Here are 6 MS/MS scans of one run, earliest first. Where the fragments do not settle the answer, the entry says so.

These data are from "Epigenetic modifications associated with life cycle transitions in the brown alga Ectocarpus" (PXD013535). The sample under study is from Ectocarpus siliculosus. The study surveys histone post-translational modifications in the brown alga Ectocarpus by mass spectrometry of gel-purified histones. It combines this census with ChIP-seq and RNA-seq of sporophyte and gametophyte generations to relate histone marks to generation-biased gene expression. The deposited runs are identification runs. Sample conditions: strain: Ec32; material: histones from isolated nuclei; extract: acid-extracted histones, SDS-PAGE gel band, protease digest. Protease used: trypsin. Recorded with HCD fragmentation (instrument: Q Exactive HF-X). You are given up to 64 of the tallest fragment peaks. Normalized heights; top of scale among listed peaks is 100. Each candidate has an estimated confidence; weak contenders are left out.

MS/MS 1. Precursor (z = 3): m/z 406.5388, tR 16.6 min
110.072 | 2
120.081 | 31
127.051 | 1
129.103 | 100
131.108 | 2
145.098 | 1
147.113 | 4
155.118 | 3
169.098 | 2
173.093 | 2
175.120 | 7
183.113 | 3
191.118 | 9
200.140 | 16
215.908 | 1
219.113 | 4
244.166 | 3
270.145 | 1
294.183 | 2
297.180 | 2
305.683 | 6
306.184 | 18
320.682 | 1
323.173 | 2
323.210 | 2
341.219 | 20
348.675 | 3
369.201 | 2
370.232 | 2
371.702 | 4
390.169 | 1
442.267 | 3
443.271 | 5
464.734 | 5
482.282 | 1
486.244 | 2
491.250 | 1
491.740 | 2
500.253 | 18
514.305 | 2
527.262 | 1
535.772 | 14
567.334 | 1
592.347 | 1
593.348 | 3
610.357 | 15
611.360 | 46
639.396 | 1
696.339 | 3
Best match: FAAGENK(me)SSHR
Match confidence: fairly confident
Modified residues: methylation on K7 | Formula: C51H80N18O17 | Calculated mass: 1216.5949 Da | Bonds covered: 6 of 10 | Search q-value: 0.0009 | Taxon: Ectocarpus siliculosus
Peak identities: {"H immonium": 110.072, "F immonium": 120.081, "y1": 175.120, "a2": 191.118, "b2": 219.113, "y6 2+": 371.702, "y8 2+": 464.734, "y4": 486.244, "y9-H2O 2+": 491.250, "y9-NH3 2+": 491.740, "y9 2+": 500.253, "y10-NH3 2+": 527.262, "y10 2+": 535.772}

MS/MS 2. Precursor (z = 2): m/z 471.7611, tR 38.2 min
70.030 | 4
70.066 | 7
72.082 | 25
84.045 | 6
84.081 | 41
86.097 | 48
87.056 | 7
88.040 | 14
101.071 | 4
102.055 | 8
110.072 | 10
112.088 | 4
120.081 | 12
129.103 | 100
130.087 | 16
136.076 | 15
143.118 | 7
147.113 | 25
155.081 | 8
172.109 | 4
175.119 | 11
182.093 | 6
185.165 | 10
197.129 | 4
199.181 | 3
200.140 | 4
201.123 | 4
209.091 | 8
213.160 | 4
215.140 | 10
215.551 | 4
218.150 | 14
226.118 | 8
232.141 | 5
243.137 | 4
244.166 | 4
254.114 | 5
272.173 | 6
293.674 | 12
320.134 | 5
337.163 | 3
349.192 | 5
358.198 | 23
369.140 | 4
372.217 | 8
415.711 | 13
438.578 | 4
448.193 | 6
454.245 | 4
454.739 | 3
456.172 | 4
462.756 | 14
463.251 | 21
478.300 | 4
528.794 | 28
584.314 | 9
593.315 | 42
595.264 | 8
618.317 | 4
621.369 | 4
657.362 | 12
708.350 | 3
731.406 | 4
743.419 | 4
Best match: QAHQFLAK
Match confidence: confident
Modified residues: none | Formula: C43H67N13O11 | Calculated mass: 941.5083 Da | Bonds covered: 5 of 7 | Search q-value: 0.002 | Taxon: Ectocarpus siliculosus
Peak identities: {"Q-NH3 immonium": 84.045, "K-NH3 immonium": 84.081, "L/I immonium": 86.097, "a1": 101.071, "H immonium": 110.072, "F immonium": 120.081, "y1-H2O": 129.103, "y1-NH3": 130.087, "y1": 147.113, "a2": 172.109, "b2-H2O": 182.093, "y2-H2O": 200.140, "y2-NH3": 201.123, "y2": 218.150, "b3-NH3": 320.134, "b3": 337.163, "y6 2+": 372.217, "b4-NH3": 448.193, "precursor-H2O 2+": 462.756, "precursor-NH3 2+": 463.251, "y4": 478.300, "b5-NH3": 595.264, "b6-NH3": 708.350, "y6": 743.419}

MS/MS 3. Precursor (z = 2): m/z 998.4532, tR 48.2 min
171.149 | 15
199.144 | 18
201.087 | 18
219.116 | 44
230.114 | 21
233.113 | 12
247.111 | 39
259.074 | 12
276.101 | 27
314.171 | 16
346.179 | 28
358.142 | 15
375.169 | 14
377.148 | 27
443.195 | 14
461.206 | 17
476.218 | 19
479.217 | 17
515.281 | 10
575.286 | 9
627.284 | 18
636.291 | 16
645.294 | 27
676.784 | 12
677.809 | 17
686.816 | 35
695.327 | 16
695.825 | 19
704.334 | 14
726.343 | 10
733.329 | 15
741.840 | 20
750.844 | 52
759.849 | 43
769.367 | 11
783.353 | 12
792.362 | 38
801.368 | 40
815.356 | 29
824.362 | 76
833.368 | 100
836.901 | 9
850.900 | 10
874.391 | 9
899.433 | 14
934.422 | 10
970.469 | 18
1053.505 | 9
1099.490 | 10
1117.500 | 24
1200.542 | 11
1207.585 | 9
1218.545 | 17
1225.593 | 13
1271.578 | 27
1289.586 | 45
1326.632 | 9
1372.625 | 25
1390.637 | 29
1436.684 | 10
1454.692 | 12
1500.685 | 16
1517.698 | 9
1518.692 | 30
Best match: unassigned

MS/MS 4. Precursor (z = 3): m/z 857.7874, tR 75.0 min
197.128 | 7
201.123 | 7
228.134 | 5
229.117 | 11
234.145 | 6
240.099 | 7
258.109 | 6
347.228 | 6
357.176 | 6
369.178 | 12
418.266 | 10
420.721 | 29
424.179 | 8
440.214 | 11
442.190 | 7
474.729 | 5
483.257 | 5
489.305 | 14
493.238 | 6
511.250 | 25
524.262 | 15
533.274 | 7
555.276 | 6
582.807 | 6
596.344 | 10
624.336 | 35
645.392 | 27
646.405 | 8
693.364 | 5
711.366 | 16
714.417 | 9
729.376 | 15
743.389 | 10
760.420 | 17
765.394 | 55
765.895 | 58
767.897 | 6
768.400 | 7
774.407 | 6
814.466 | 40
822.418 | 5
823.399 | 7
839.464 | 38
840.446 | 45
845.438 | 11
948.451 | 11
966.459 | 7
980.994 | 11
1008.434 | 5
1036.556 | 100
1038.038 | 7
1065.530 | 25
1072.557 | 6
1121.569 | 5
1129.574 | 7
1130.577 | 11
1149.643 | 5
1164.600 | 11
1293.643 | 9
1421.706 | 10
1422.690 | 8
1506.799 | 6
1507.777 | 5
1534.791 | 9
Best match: RVNYSTTGSVVEQLPVPPAVWDR with an M+1 precursor
Match confidence: confident
Modified residues: none | Formula: C115H180N32O35 | Calculated mass: 2569.3289 Da | Bonds covered: 11 of 22 | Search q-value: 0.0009 | Taxon: Ectocarpus siliculosus
Peak identities: {"internal VEQ": 357.176, "y7 2+": 420.721, "b8 2+": 440.214, "b9-H2O 2+": 474.729, "b10-H2O 2+": 524.262, "b4": 533.274, "b11 2+": 582.807, "b13 2+": 711.366, "y6": 743.389, "b14 2+": 767.897, "b14 2+ iso1": 768.400, "b7": 822.418, "y7-NH3": 823.399, "y7": 840.446, "b9-H2O": 948.451, "b9": 966.459, "y9": 1036.556, "b10": 1065.530, "y10": 1149.643, "b11": 1164.600, "b12": 1293.643, "b13": 1421.706, "a14": 1506.799, "b14": 1534.791}

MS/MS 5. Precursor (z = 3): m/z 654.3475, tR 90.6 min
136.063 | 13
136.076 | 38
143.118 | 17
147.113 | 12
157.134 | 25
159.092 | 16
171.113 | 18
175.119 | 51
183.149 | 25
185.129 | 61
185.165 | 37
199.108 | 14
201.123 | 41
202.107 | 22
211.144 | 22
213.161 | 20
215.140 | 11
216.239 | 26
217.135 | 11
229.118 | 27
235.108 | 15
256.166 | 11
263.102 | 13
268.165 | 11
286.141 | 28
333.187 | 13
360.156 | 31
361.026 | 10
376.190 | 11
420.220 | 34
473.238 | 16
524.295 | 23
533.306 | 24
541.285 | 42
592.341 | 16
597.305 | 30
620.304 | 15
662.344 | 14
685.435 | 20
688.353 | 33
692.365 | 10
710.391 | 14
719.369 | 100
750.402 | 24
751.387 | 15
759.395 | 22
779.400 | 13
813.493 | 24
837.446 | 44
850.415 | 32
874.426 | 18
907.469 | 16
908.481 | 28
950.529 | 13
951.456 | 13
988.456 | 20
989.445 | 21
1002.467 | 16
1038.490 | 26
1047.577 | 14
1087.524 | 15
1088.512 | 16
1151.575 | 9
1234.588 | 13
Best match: VLPTMGPLLSTMGEISSAR with an M+1 precursor
Match confidence: confident
Modified residues: none | Formula: C84H146N22O27S2 | Calculated mass: 1959.0169 Da | Bonds covered: 11 of 18 | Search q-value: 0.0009 | Taxon: Ectocarpus siliculosus
Peak identities: {"y1": 175.119, "a2": 185.165, "b2": 213.161, "internal GPL": 268.165, "y3": 333.187, "y4": 420.220, "b5-H2O": 524.295, "y5": 533.306, "internal PTMGPL": 597.305, "y6": 662.344, "y7": 719.369, "y8": 850.415, "y17 2+": 874.426, "y9": 951.456, "y10": 1038.490, "y11": 1151.575}

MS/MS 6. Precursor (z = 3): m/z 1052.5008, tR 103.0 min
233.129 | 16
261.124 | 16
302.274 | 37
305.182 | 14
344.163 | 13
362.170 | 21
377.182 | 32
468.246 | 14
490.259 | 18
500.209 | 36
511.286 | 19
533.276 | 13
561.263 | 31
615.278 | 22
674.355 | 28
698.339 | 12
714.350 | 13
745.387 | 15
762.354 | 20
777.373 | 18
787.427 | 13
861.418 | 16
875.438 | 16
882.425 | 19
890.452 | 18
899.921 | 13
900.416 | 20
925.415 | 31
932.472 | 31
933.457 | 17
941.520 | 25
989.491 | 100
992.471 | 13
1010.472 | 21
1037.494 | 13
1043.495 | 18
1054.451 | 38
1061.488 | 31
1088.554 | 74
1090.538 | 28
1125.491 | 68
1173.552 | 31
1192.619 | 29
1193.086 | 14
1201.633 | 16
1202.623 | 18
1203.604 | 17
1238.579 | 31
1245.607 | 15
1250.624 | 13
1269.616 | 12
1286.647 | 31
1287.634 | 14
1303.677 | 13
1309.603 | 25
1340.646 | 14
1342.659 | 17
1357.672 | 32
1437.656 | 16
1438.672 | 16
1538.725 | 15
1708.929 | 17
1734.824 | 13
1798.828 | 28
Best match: ANADQPATLQYIAPYTGAAIAEYFM(ox)YTGK
Match confidence: fairly confident
Modified residues: oxidation on M25 | Formula: C144H211N33O45S | Calculated mass: 3154.4958 Da | Bonds covered: 17 of 28 | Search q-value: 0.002 | Taxon: Ectocarpus siliculosus
Peak identities: {"y3": 305.182, "internal PYT-H2O": 344.163, "internal PYT": 362.170, "y4": 468.246, "b5": 500.209, "internal PATLQ": 511.286, "internal PYTGAA": 561.263, "y5": 615.278, "internal PATLQY": 674.355, "y6": 762.354, "y7-CH4SO": 861.418, "b9": 882.425, "y16 2+": 899.921, "y16 2+ iso1": 900.416, "y7": 925.415, "b10-H2O": 992.471, "b10": 1010.472, "y8": 1054.451, "y9-CH4SO": 1061.488, "y9": 1125.491, "b11": 1173.552, "y10": 1238.579, "y11-CH4SO": 1245.607, "b12-NH3": 1269.616, "b12": 1286.647, "y11": 1309.603, "b13-NH3": 1340.646, "b13": 1357.672, "y13": 1437.656, "y13 iso1": 1438.672, "y14": 1538.725, "y16": 1798.828}